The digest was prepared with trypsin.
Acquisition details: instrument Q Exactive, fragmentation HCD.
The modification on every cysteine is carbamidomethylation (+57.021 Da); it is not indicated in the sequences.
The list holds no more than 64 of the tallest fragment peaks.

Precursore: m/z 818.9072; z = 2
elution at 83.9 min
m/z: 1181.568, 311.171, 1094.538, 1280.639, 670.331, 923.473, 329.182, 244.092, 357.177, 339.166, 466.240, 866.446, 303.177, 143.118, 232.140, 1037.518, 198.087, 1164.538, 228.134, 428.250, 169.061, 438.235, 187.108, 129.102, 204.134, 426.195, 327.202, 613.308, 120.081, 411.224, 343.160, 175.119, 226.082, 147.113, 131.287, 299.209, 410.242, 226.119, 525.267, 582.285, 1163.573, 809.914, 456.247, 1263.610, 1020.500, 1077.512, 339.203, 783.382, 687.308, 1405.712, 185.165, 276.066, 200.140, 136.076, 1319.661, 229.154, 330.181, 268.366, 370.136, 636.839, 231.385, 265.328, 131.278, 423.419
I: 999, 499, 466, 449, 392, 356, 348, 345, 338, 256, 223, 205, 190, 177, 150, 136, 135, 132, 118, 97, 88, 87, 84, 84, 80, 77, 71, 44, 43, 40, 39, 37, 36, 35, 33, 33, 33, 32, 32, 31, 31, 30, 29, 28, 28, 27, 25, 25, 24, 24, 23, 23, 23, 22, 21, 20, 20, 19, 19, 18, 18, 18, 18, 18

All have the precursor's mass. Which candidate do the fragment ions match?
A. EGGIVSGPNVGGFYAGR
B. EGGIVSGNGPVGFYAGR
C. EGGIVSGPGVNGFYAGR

Candidate B.

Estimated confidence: very strong, 99%
Ion assignments: 1181.568 is y12 | 311.171 is int(GPVG) | 1094.538 is y11 | 1280.639 is y13 | 670.331 is y6 | 923.473 is y9 | 329.182 is a4 | 244.092 is b3 | 357.177 is b4 | 339.166 is b4-H2O | 466.240 is y4 | 866.446 is y8 | 303.177 is y3 | 232.140 is y2 | 1037.518 is y10 | 1164.538 is y12-NH3 | 228.134 is int(GGI) | 428.250 is a5 | 169.061 is b2-H2O | 438.235 is b5-H2O | 187.108 is int(VS) | 327.202 is int(GGIV) | 613.308 is y5 | 120.081 is imm(F) | 175.119 is y1 | 226.082 is b3-H2O | 525.267 is b6-H2O | 582.285 is b7-H2O | 456.247 is b5 | 1263.610 is y13-NH3 | 1077.512 is y11-NH3 | 136.076 is imm(Y)